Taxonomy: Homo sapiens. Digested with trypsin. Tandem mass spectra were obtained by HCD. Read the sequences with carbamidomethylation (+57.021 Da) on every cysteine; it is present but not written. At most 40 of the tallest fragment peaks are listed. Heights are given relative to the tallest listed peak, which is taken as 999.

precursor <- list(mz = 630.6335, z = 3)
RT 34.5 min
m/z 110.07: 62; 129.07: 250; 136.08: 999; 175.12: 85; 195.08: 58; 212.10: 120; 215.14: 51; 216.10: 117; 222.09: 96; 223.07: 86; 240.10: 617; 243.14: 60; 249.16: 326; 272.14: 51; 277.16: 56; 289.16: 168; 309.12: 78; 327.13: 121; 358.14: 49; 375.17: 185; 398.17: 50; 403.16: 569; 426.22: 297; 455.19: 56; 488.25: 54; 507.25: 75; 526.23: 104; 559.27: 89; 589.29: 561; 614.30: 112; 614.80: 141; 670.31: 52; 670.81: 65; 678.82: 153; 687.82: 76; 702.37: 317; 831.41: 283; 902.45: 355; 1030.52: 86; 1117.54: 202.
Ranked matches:
1. (pyro)-QQYIEQSQAEIYHNR | confident
Molecular formula: C82H120N24O28
Theoretical neutral mass: 1888.8704 Da
Error: +4.4 ppm
Share of listed intensity explained: 87%
Precursor neutral mass: 1888.879 Da
Residues the ladder does not order: Q1-Q2, E5-Q6
Interpreted peaks: 136.08 = imm Y, 240.10 = b2, 403.16 = b3, 589.29 = y4, 902.45 = y7, 249.16 = YI-CO internal, 702.37 = y5, 426.22 = y3, 831.41 = y6, 1117.54 = y9, 375.17 = a3, 289.16 = y2, 678.82 = y11-H2O++, 614.80 = y10-NH3++, 212.10 = a2, 216.10 = QS internal, 614.30 = y10-H2O++, 222.09 = b2-H2O, 559.27 = y9++, 1030.52 = y8, 223.07 = b2-NH3, 175.12 = y1, 687.82 = y11++, 507.25 = y8-NH3++, 110.07 = imm H, 243.14 = IE internal, 277.16 = YI internal, 272.14 = y2-NH3, 215.14 = IE-CO internal